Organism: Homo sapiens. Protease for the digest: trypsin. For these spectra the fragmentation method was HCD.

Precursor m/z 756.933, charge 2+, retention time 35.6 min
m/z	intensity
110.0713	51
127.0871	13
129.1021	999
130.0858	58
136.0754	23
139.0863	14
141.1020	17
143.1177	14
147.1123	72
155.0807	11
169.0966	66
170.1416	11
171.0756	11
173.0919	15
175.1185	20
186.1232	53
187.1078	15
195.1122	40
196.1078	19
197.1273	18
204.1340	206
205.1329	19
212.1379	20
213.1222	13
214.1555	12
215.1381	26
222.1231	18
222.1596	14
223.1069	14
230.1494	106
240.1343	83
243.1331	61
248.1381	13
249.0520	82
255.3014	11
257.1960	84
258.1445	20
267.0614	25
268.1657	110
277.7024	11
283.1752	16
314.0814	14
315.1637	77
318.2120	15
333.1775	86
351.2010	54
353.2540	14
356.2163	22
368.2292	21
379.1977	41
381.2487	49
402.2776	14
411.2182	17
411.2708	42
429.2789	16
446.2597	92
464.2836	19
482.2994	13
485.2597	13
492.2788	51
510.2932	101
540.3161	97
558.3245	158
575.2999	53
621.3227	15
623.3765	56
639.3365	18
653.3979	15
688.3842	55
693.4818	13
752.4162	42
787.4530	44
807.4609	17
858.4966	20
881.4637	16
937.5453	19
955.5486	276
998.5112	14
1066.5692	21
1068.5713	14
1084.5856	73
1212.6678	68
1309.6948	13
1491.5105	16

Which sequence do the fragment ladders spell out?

For precursor m/z 756.933 and charge 2+: neutral mass 1511.851 Da.

y series, read from the C-terminus, starting from water plus a proton (19.018):
y1 147.1123: +128.0945 = K
y2 204.1340: +57.0217 = G
y3 333.1775: +129.0435 = E
y4 446.2597: +113.0822 = L/I
y5 575.2999: +129.0402 = E
y6 688.3842: +113.0843 = L/I
y7 787.4530: +99.0688 = V
y8 858.4966: +71.0436 = A
y9 955.5486: +97.0520 = P
y10 1084.5856: +129.0370 = E
y11 1212.6678: +128.0822 = K
Last y ion to whole peptide (MH+): 300.19 = an unread stretch

The b-ion series, read from the N-terminus, with a start of 1.007 (one proton):
b2 173.0919: +172.0846 = a gap (could be A + T, in either order)
b4 429.2789: +256.1870 = maybe K + K
b5 558.3245: +129.0456 = E

From b 173.0919, y 1212.6678 and the neutral mass: 128.11 = K

Putting the steps together: {172.0846}KKEPAVLELEGK. This is not a full sequence. L = Leu or Ile.

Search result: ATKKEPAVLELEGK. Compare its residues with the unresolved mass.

AT weighs 172.085, for the gap of 172.0846.
Whole peptide: calculated 1511.856 Da, measured 1511.851.

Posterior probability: 99%
Assignments:
147.11: y1+
204.13: y2+
333.18: y3+
446.26: y4+
575.30: y5+
688.38: y6+
787.45: y7+
858.50: y8+
955.55: y9+
1084.59: y10+
1212.67: y11+
173.09: b2+
429.28: b4+
558.32: b5+
129.10: y1-H2O+
130.09: y1-NH3+
186.12: y2-H2O+
187.11: y2-NH3+
315.16: y3-H2O+
937.55: y9-H2O+
1066.57: y10-H2O+
155.08: b2-H2O+
283.18: b3-H2O+
411.27: b4-H2O+
540.32: b5-H2O+
807.46: b8-H2O+
268.17: PAV internal
356.22: LEL internal
381.25: PAVL internal
485.26: LELE internal
510.29: PAVLE internal
623.38: PAVLEL internal